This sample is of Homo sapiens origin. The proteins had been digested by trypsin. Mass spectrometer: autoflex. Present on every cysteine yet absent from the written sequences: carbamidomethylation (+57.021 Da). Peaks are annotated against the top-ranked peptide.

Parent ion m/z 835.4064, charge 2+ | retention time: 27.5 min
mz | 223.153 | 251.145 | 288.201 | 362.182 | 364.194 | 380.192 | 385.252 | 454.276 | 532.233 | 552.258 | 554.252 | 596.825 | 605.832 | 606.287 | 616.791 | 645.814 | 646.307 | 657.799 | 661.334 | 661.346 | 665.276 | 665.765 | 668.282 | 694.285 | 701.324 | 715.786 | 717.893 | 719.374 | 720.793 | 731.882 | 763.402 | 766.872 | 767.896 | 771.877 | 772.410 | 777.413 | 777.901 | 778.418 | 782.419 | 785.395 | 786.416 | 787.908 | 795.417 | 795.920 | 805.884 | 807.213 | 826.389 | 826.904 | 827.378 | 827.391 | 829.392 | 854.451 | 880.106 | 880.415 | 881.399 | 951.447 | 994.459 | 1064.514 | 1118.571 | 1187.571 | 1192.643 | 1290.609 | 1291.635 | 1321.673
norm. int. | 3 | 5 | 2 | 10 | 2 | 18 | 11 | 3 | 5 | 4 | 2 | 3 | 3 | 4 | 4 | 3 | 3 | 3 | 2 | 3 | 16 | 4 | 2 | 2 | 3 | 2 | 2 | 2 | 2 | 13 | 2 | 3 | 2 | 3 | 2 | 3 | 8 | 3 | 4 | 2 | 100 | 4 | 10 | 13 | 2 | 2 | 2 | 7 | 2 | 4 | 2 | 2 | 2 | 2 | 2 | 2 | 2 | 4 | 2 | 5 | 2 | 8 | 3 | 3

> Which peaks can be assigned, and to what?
{"223.153": "a2", "288.201": "y2", "362.182": "b3-H2O", "380.192": "b3", "385.252": "y3", "454.276": "y4-H3PO4", "552.258": "y4", "596.825": "y11-H3PO4++", "606.287": "b5", "645.814": "y11++", "661.346": "y12-H3PO4++", "701.324": "y12-H2O++", "717.893": "y13-H3PO4++", "719.374": "b6", "766.872": "y13++", "772.410": "b7-H2O", "782.419": "y7-H3PO4", "786.416": "prec-H3PO4++", "826.389": "prec-H2O++", "826.904": "prec-NH3++", "880.415": "y7", "951.447": "y8", "1064.514": "y9", "1118.571": "b10", "1187.571": "b11-H3PO4", "1192.643": "y11-H3PO4", "1290.609": "y11", "1321.673": "y12-H3PO4"}

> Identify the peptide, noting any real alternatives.
- HIEPELAGRDS[Phospho]PIR - almost certain

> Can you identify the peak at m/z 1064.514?
The m/z 1064.514 peak is y9, meaning the last 9 residues (LAGRDSPIR), charge 1+.

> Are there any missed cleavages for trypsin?
Total missed: 1 (after R9).

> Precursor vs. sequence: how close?
theoretical_mz=835.4065; error=-0.1 ppm.

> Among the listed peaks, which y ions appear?
y2, y3, y4, y7, y8, y9, y11 and y13.